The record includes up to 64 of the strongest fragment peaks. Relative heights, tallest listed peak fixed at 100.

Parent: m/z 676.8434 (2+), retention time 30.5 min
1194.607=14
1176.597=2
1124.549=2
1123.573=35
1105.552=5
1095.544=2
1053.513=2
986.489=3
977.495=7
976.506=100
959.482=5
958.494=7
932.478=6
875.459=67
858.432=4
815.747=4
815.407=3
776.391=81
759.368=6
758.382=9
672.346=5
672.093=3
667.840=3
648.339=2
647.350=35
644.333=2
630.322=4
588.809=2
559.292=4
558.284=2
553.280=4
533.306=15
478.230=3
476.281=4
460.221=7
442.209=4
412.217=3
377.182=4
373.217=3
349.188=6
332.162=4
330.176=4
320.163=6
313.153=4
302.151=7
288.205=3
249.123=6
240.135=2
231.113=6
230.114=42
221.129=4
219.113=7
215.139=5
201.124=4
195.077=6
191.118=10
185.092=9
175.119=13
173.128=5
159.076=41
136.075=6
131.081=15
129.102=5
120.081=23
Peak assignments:
m/z 175.119: y1
m/z 288.205: y2
m/z 476.281: y4
m/z 533.306: y5
m/z 647.350: y6
m/z 776.391: y7
m/z 875.459: y8
m/z 976.506: y9
m/z 1123.573: y10
m/z 1194.607: y11
m/z 159.076: b2
m/z 230.114: b3
m/z 377.182: b4
m/z 478.230: b5
m/z 630.322: y6-NH3
m/z 758.382: y7-H2O
m/z 759.368: y7-NH3
m/z 858.432: y8-NH3
m/z 958.494: y9-H2O
m/z 959.482: y9-NH3
m/z 553.280: y10-H2O(2+)
m/z 1176.597: y11-H2O
m/z 588.809: y11-H2O(2+)
m/z 460.221: b5-H2O
m/z 559.292: b6-H2O
m/z 131.081: a2
m/z 349.188: a4
m/z 667.840: parent-H2O(2+)
m/z 173.128: int TV-CO
m/z 191.118: int AF-CO
m/z 201.124: int TV
m/z 215.139: int TI
m/z 219.113: int AF
m/z 221.129: int FT-CO
m/z 231.113: int FT-H2O
m/z 249.123: int FT
m/z 302.151: int AFT-H2O
m/z 320.163: int AFT
m/z 120.081: Imm-F
Rank 1: SAAFTVENGSTIR [0.99]
Calculated mass: 1351.6732 Da; Protein match: Kynurenine/alpha-aminoadipate aminotransferase, mitochondrial (Aadat, Q9WVM8); Position in protein: 50-62; Measured neutral mass: 1351.672 Da

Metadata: Source organism: Mus musculus. Sample conditions: material: liver; extract: carbamyl-lysine peptide immunoenrichment. Proteolysis was carried out with trypsin. The instrument was Orbitrap Fusion Lumos, and the fragmentation method was HCD.